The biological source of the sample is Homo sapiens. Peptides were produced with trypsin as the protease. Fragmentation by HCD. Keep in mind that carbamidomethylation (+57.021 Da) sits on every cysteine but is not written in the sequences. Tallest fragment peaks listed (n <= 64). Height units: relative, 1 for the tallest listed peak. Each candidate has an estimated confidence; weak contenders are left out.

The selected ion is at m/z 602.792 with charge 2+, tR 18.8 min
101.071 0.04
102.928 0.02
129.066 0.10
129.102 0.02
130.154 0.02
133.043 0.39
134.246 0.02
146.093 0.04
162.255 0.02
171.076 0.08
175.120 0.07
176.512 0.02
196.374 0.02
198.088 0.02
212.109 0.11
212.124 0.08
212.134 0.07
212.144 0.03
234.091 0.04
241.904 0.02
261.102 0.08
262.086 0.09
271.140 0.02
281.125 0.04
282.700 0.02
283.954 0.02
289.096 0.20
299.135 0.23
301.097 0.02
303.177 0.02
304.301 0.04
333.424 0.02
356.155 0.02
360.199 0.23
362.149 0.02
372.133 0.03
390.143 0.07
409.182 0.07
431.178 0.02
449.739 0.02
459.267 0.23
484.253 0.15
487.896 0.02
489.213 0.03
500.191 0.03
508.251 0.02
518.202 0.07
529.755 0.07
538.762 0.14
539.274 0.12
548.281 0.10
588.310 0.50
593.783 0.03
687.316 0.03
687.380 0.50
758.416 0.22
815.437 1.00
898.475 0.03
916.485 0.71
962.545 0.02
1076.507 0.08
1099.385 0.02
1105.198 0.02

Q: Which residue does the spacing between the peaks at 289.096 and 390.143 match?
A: A gap of 101.047 fits threonine (T), residue mass 101.048.

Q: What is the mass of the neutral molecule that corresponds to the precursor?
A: 1203.569 Da. Working: subtract the proton mass 1.00728 from the m/z, then multiply by 2.

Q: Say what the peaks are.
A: y8 (815.437), y9 (916.485), y5 (588.310), y6 (687.380), imm. C(cam) (133.043), y3 (360.199), y4 (459.267), y7 (758.416), b3 (289.096), y10++ (538.762), b2 (129.066), internal-CT (262.086), y10 (1076.507), a3 (261.102), y1 (175.120), b6 (518.202), y10-H2O++ (529.755), b4 (390.143), a2 (101.071), internal-CT-CO (234.091), prec-H2O++ (593.783), b6-H2O (500.191), y9-H2O (898.475), b4-H2O (372.133), y2 (303.177), y9-H2O++ (449.739), a4 (362.149)

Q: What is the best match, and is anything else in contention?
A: GACTGAVEVGQR
Reliability: 0.99

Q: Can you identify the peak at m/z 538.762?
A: Peak m/z 538.762 -> y10++: the last 10 residues (CTGAVEVGQR), charge 2+.

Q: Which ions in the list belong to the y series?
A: y1, y2, y3, y4, y5, y6, y7, y8, y9 and y10.

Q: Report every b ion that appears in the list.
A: b2, b3, b4 and b6.